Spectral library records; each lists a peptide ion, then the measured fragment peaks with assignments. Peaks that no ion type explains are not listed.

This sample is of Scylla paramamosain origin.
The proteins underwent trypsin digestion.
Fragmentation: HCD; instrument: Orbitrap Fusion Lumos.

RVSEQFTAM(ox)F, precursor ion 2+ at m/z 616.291
120.0808 = 1.000 imm F
166.0862 = 0.221 y1
249.1232 = 0.622 y2-64
313.1217 = 0.267 y2
320.1601 = 0.130 y3-64
415.7112 = 0.193 b7-18^2+
424.7166 = 0.110 b7^2+
472.2516 = 0.324 b4
572.3135 = 0.111 a5
584.2930 = 0.150 precursor-64^2+
600.3094 = 0.754 b5
719.3825 = 0.540 a6
747.3777 = 0.353 b6
820.4304 = 0.385 a7
830.4147 = 0.552 b7-18
848.4250 = 0.409 b7
891.4675 = 0.973 a8
919.4622 = 0.667 b8
1002.5002 = 0.090 b9-64
Est. probability: 99%